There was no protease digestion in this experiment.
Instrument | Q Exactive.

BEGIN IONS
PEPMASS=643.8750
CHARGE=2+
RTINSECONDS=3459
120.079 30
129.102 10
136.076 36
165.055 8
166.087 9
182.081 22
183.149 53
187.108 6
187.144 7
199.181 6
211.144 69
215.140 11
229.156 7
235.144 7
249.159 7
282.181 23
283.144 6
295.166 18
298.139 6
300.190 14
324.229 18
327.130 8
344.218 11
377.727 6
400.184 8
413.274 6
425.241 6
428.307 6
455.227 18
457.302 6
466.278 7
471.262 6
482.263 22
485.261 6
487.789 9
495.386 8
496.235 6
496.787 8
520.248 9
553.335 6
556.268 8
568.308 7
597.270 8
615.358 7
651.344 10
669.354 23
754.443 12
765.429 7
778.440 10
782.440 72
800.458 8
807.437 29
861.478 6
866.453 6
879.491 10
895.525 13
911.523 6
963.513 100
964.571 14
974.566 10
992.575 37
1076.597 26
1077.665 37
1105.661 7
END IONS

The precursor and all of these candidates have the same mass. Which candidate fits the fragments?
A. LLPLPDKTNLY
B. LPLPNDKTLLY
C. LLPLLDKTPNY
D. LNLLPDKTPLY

Best fit: B
Matched b and y ions by option: 9 for A, 14 for B, 6 for C and 7 for D.

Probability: 99%
Peak annotations: {"y1+": 182.08, "y2+": 295.17, "y7+": 866.45, "y8+": 963.51, "y8++": 482.26, "y9+": 1076.60, "b2+": 211.14, "b3+": 324.23, "b7+": 778.44, "b8+": 879.49, "b9+": 992.58, "b9++": 496.79, "b10+": 1105.66, "b10++": 553.34, "b8-H2O+": 861.48, "b9-H2O+": 974.57, "b9-H2O++": 487.79, "a2+": 183.15, "a10+": 1077.67, "int TL-CO": 187.14, "int TL": 215.14, "int PND": 327.13, "int PNDK": 455.23, "int PNDKT": 556.27, "int PNDKTL": 669.35, "imm Y": 136.08}